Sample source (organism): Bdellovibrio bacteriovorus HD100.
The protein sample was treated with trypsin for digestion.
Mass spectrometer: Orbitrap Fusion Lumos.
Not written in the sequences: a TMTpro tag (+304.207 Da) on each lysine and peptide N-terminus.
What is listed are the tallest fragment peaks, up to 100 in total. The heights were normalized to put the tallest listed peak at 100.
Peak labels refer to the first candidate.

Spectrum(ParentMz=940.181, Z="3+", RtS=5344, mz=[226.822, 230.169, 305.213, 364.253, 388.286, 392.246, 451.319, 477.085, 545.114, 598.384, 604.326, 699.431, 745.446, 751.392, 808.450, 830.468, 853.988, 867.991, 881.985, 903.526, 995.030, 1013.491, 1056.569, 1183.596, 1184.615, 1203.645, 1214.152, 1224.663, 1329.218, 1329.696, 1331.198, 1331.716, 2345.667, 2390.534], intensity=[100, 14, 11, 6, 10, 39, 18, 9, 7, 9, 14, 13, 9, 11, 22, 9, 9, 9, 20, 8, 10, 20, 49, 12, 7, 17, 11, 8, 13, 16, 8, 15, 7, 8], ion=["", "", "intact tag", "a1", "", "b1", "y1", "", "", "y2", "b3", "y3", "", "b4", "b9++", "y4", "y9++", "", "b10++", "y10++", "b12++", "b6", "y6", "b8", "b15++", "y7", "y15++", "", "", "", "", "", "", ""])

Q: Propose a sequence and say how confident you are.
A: SPDFFDVAKFPEMTFK
Confidence in the match: secure, 99%

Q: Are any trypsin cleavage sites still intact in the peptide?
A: 1, C-terminal to K9.